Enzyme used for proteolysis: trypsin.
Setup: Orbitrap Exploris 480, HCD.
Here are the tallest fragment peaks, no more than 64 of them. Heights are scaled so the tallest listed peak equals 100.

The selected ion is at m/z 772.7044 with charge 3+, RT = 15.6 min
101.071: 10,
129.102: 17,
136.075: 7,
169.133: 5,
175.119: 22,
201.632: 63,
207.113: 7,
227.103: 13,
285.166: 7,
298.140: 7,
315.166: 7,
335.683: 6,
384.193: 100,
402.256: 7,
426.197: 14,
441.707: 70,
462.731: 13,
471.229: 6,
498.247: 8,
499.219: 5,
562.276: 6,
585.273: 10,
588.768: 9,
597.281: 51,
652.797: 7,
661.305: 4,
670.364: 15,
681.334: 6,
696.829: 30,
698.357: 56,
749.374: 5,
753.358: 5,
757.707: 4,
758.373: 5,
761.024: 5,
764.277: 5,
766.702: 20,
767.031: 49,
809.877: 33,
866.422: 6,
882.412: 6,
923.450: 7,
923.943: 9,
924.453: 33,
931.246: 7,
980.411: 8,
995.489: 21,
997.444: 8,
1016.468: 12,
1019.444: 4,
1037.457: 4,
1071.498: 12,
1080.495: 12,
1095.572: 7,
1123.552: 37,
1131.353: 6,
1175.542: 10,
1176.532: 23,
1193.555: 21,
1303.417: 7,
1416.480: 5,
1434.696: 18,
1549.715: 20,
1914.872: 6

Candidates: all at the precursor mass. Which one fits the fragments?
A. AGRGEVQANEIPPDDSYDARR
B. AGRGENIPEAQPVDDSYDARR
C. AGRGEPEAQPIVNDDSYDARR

Option B, AGRGENIPEAQPVDDSYDARR.

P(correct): 99%
Fragment ions: y1 (175.119), y3 (402.256), y3^2 (201.632), y6^2 (384.193), y7 (882.412), y7^2 (441.707), y8 (997.444), y8^2 (499.219), y10 (1193.555), y10^2 (597.281), y11^2 (661.305), y12^2 (696.829), y14^2 (809.877), y15^2 (866.422), y16^2 (923.450), y18^2 (1016.468), b3 (285.166), b5 (471.229), b6 (585.273), b7 (698.357), b9 (924.453), b9^2 (462.731), b10 (995.489), b10^2 (498.247), b11 (1123.552), b11^2 (562.276), b14 (1434.696), b15 (1549.715), b18 (1914.872), b20^2 (1071.498), y6-H2O (749.374), y8-NH3 (980.411), y10-H2O (1175.542), y10-NH3 (1176.532), y10-NH3^2 (588.768), y11-NH3^2 (652.797), b7-NH3 (681.334), a2 (101.071), a7 (670.364), prec-H2O^3 (766.702), prec-NH3^3 (767.031), int. PE (227.103), int. PEA (298.140), int. PEAQ (426.197), immonium Y (136.075)